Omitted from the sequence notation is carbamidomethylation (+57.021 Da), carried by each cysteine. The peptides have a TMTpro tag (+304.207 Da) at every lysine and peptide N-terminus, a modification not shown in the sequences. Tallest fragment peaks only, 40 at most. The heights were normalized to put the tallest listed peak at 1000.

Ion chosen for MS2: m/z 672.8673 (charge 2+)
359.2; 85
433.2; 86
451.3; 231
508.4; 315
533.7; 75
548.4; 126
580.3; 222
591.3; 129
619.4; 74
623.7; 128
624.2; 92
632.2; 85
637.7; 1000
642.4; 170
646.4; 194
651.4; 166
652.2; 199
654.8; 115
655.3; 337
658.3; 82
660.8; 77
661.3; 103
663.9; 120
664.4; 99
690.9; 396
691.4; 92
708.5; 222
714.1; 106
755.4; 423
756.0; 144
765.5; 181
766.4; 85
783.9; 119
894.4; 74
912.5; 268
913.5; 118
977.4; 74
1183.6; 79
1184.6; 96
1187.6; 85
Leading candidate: FGAQYTPTR
Posterior probability: 0.60
Runners-up: anything else (0.40)
Measured neutral mass: 1343.720 Da
Fragment ions:
637.7 y5
580.3 b3
708.5 b4
765.5 y6
663.9 p-H2O^2
691.4 b4-NH3
766.4 y6 isotope
619.4 y5-H2O

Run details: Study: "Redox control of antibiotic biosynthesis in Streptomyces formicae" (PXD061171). The sample derives from Streptomyces formicae. The sample: material: whole-cell biomass; medium: SFM agar; time: 5 days growth. Protease used: trypsin. For these measurements the instrument was Orbitrap Eclipse and fragmentation was done by CID. MS2 resolution: low (0.5 m/z tolerance).